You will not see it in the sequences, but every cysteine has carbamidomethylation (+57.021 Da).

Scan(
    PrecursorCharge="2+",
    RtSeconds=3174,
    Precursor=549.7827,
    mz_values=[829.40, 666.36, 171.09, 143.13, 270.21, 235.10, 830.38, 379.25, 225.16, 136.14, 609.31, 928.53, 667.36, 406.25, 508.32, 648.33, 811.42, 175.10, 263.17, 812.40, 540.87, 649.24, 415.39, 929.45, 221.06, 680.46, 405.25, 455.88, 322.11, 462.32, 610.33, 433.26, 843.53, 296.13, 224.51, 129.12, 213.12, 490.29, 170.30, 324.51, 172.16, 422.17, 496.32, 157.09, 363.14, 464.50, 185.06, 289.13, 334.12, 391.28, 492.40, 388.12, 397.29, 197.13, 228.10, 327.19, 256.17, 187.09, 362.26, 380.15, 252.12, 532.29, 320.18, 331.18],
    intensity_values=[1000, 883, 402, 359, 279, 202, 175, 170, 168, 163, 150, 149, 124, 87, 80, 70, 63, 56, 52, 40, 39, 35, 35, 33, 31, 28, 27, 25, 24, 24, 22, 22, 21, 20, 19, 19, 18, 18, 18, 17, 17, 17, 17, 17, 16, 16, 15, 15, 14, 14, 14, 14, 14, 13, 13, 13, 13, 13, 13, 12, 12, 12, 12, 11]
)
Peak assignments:
136.14,Imm-Y
143.13,a2
171.09,b2
175.10,y1
270.21,b3
322.11,y2
379.25,y3
380.15,y3 iso1
405.25,a4
406.25,y7-H2O++
433.26,b4
455.88,y8-H2O++
462.32,a5
508.32,y4
540.87,prec-H2O++
609.31,y5
610.33,y5 iso1
648.33,y6-H2O
666.36,y6
667.36,y6 iso1
811.42,y7-H2O
829.40,y7
830.38,y7 iso1
928.53,y8
929.45,y8 iso1
Likeliest peptide: GLVYGTEGFR
Confidence: 0.99
Chemical formula: C50H75N13O15
Monoisotopic mass: 1097.5506 Da
Mass error: +0.3 ppm
Matched intensity: 81%
Backbone bonds with an ion: 8 of 9
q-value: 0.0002
Protein: Phosphoenolpyruvate carboxylase (ppc, A0ABX1UNA7)
Protein positions: 688-697

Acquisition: Species listed for the study: Rhizobium sp. Leaf68 and Sphingomonas sp. Leaf257. Proteolysis was carried out with trypsin. Fragmentation was carried out by HCD, with Orbitrap Fusion as the instrument. Low-resolution MS/MS; allow 0.5 m/z on fragment masses.